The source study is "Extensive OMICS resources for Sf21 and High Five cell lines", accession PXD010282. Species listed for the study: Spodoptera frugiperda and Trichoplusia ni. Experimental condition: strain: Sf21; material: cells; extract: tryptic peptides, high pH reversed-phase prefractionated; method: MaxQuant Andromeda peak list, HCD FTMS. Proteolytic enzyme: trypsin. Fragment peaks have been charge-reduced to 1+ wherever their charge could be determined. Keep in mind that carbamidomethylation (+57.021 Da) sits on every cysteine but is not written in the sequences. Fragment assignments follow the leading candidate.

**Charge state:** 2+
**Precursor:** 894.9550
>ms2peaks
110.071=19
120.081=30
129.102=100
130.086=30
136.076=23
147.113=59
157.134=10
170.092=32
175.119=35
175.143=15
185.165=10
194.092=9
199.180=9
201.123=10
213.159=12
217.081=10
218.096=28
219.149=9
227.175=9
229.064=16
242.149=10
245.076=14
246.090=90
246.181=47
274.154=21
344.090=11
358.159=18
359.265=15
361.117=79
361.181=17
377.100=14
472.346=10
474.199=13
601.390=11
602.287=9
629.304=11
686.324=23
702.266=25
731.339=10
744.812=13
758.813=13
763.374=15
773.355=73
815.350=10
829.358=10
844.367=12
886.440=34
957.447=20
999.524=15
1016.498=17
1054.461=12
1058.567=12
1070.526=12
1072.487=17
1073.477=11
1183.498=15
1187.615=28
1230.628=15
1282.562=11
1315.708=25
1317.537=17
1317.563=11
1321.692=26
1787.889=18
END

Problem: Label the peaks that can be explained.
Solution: 147.113: y1+, 246.181: y2+, 359.265: y3+, 472.346: y4+, 601.390: y5+, 1058.567: y9+, 1187.615: y10+, 1315.708: y11+, 246.090: b2+, 361.117: b3+, 474.199: b4+, 731.339: b6+, 1317.563: b11+, 129.102: y1-H2O+, 130.086: y1-NH3+, 229.064: b2-NH3+, 344.090: b3-NH3+, 218.096: a2+, 886.440: prec-NH3++, 185.165: IV-CO internal, 199.180: LI-CO internal, 213.159: IV internal, 217.081: DE-CO internal, 227.175: LI internal, 245.076: DE internal, 358.159: DEL internal

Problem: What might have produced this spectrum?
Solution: NMDIKEENVDELIVK (very strong, 99%)

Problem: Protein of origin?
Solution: RNA-binding protein NOB1 (LOC118274296, A0A2H1VJX2, Spodoptera frugiperda), residues 190 to 204.

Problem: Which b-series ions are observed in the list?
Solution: b2, b3, b4, b6 and b11.

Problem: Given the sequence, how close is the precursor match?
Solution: A theoretical m/z of 894.9560 puts the error at -1.2 ppm.

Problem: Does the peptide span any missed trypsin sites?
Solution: n = 1; after K5.